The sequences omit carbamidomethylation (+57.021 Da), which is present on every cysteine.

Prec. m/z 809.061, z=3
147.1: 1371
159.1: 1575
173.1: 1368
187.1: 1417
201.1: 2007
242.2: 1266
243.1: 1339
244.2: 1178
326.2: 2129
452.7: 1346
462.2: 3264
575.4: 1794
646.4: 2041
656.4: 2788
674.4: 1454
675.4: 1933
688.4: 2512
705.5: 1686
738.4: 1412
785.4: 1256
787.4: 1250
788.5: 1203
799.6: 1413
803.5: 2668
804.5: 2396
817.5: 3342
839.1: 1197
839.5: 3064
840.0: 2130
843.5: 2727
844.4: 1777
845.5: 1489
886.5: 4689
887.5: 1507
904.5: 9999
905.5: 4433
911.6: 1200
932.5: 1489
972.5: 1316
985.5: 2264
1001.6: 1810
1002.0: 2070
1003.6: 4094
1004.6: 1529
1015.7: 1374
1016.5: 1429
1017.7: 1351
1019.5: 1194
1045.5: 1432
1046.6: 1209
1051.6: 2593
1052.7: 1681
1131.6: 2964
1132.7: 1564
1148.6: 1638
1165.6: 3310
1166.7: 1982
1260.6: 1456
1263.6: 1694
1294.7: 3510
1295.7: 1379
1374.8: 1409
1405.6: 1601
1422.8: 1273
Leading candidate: KESESLETVQENFSELLDAEK (secure)
Modifications: none
Chemical formula: C103H165N25O42
Monoisotopic mass: 2424.1544 Da
Intensity explained: 52%
Cleavages seen: 11 of 20
Protein: Protein GrpE (Nmar_0095, A9A134)
Position in protein: 25-45
Species: Nitrosopumilus maritimus
Order not fixed by the main ion series: K1-S3, E4-L6, T8-V9, F13-S14, E15-L16, D18-E20
Peak assignments: {"904.5": "y8+ or b8+", "886.5": "b8-H2O+ or y8-H2O+", "1003.6": "b9+", "1294.7": "y11+", "817.5": "y7+", "1165.6": "y10+", "462.2": "y4+", "1131.6": "b10+", "656.4": "b6-H2O+", "803.5": "b7+", "1051.6": "y9+", "985.5": "b9-H2O+", "646.4": "a6+", "1166.7": "y10+ M+1", "575.4": "y5+", "1052.7": "y9+ M+1", "1132.7": "b10+ M+1", "1004.6": "b9+ M+1", "1260.6": "b11+", "674.4": "b6+", "1374.8": "b12+", "1295.7": "y11+ M+1", "147.1": "y1+", "173.1": "b3++", "452.7": "b8++ or y8++", "1422.8": "y12+", "785.4": "b7-H2O+"}

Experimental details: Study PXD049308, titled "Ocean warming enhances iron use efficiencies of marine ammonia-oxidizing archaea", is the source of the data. The sample analysed here came from Nitrosopumilus maritimus SCM1. Experimental condition: strain: SCM1; material: whole cells; medium: trace metal clean medium with 1 mM ammonia. The sample was digested using trypsin. Recorded on Orbitrap Fusion. Fragment m/z values are accurate only to about 0.5.